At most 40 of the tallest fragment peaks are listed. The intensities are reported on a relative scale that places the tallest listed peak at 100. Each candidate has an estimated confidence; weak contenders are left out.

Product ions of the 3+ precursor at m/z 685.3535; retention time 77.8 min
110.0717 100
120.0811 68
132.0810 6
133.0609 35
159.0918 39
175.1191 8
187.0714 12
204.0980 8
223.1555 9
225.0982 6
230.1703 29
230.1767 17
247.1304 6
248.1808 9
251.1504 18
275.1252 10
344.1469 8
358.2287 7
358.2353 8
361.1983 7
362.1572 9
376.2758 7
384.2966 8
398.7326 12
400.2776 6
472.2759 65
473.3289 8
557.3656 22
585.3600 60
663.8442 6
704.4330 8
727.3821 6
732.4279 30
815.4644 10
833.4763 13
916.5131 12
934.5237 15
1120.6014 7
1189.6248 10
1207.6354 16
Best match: (+229.16)-QNLFTTWSHHLQQAN [99%]
PTMs: a TMT 6/10/11-plex tag on the N-terminus | Cleavages seen: 10 of 14 | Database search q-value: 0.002 | Source protein: Cytoplasmic dynein 1 heavy chain 1 (DYNC1H1, Q14204) | Neutral mass: 2053.039 Da | Order not fixed by the main ion series: H9-Q13
Peak annotations:
110.0717	immonium H
120.0811	immonium F
472.2759	b2
585.3600	b3
159.0918	immonium W
133.0609	y1
732.4279	b4
230.1703	tag ion
557.3656	a3
251.1504	int(HL)
1207.6354	b8
934.5237	b6
833.4763	b5
187.0714	y2-NH3
916.5131	b6-H2O
815.4644	b5-H2O
275.1252	int(HH)
1189.6248	b8-H2O
223.1555	int(HL-CO)
362.1572	int(SHH)
704.4330	a4
344.1469	int(SHH-H2O)
204.0980	y2
1120.6014	b7
358.2287	b1
247.1304	int(HH-CO)
225.0982	int(SH)
663.8442	b9-H2O^2

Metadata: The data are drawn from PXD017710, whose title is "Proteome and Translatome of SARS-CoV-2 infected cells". The biological source of the sample is Homo sapiens. Experimental condition: run type: fraction series; material: cells; fraction: 8. The digest was prepared with trypsin. The measurements used Q Exactive HF as the mass spectrometer and HCD for fragmentation.